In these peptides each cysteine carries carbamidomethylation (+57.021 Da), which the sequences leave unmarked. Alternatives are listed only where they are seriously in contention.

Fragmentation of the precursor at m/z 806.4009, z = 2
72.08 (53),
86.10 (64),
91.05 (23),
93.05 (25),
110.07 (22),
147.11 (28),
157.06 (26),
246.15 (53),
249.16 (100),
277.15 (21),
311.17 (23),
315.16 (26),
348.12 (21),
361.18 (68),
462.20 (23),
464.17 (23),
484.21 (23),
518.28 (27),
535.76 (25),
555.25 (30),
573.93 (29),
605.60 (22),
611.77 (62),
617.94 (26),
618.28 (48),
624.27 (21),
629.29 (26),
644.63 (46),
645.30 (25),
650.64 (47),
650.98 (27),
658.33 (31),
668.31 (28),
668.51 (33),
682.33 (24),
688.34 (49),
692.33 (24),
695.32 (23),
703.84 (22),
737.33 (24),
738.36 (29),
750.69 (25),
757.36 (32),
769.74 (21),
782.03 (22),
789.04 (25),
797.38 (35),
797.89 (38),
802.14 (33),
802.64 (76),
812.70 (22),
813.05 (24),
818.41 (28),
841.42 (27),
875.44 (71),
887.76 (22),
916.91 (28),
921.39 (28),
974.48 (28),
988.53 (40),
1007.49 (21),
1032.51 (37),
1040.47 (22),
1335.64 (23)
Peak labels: 72.08: V immonium, 86.10: L/I immonium, 246.15: y2, 249.16: a2, 277.15: b2, 348.12: int(AEM(+15.99)), 361.18: y3, 624.27: b5, 668.31: y12^2+, 797.38: precursor-H2O^2+, 797.89: precursor-NH3^2+, 818.41: y7, 875.44: y8, 988.53: y9, 1007.49: b9, 1335.64: y12
Interpretation: IYAEM(+15.99)IGNVMIDAR
Assignment confidence: near certain, 99%
Competing matches: none found
Calculated mass: 1610.7796 Da | Precursor error: +4.7 ppm | Matched intensity: 33% | Backbone bonds with an ion: 7 of 13

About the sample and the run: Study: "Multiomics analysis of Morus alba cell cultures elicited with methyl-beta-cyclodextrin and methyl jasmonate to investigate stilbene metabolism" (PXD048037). Taxon: Morus alba. Recorded for this sample: material: suspension culture cells; extract: total protein, phenol extraction, tryptic digest. The protease here was trypsin. The spectra come from 6550 iFunnel Q-TOF LC/MS, and fragmentation was by CID.